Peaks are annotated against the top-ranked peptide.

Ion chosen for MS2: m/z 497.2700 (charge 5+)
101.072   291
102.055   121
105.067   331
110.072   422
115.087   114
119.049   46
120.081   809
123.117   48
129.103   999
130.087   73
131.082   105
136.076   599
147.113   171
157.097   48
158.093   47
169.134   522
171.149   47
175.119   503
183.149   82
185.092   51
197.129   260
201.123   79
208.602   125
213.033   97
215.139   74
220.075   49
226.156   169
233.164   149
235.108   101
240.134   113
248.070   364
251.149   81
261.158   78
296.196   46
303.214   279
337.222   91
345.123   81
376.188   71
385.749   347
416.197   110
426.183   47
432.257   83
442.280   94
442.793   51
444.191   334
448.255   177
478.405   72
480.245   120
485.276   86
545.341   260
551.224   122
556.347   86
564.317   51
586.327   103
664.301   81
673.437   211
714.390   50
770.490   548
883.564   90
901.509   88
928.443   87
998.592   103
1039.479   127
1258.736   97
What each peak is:
175.119	y1 +R
303.214	y2 +K
432.257	y3 +E
545.341	y4 +L
673.437	y5 +K
337.222	y5++
770.490	y6 +P
385.749	y6++
998.592	y8 +DL
556.347	y9++ +L
248.070	b2 +SC[+57.0215]
345.123	b3 +P
444.191	b4 +V
158.093	y1-NH3
426.183	b4-H2O
220.075	a2
416.197	a4
169.134	int PV-CO
197.129	int PV
226.156	int PK
233.164	int LF-CO
251.149	int HL
261.158	int LF
296.196	int PVV
376.188	int FLD
101.072	imm(Q)
102.055	imm(E)
110.072	imm(H)
120.081	imm(F)
Peptide matches:
#1 SC[+57.0215]PVVQSSQHLFLDLPKLEKR picked at isotope +1 - uncertain
#2 SC[+57.0215]PVVQ[+0.9840]SSQHLFLDLPKLEKR - outside chance
#3 SC[+57.0215]PVVQSSQ[+0.9840]HLFLDLPKLEKR - outside chance
Protein match: Methionine--tRNA ligase, cytoplasmic (MARS1, P56192)

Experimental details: Biological source: Homo sapiens. Recorded for this sample: material: peripheral blood mononuclear cells; treatment: untreated control; extract: cytoplasmic proteins; method: LC-MS/MS, Q Exactive. Cleavage enzyme: trypsin. The spectra were recorded with HCD fragmentation.